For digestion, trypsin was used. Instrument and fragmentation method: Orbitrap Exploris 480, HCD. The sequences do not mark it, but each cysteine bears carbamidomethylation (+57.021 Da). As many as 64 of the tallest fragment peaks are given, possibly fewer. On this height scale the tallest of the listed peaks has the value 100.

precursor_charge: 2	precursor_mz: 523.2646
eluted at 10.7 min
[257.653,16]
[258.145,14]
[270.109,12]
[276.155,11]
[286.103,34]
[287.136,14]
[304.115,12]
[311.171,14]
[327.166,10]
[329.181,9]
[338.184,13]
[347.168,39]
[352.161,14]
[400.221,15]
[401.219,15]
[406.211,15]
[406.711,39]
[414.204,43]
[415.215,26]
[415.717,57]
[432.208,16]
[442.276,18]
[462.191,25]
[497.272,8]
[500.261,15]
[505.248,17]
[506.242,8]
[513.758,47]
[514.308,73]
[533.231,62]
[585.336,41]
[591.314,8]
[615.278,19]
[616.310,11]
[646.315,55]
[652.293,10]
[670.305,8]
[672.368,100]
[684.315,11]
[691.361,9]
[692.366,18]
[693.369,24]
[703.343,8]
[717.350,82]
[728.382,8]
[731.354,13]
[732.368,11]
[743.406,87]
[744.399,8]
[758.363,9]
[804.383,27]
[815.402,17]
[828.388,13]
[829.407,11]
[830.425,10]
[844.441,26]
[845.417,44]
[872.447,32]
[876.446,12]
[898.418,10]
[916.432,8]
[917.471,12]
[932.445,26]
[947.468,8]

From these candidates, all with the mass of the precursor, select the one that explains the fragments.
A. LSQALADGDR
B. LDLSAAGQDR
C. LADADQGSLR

LSQALADGDR, listed as A. For the b and y ions, the match counts are 9 for A, 1 for B and 1 for C.

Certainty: 0.99
Peak assignments: 287.136 -> int. SQA; 311.171 -> b3-H2O; 329.181 -> b3; 347.168 -> y3; 400.221 -> b4; 414.204 -> y8-H2O(2+); 462.191 -> y4; 533.231 -> y5; 646.315 -> y6; 717.350 -> y7; 828.388 -> y8-NH3; 845.417 -> y8; 932.445 -> y9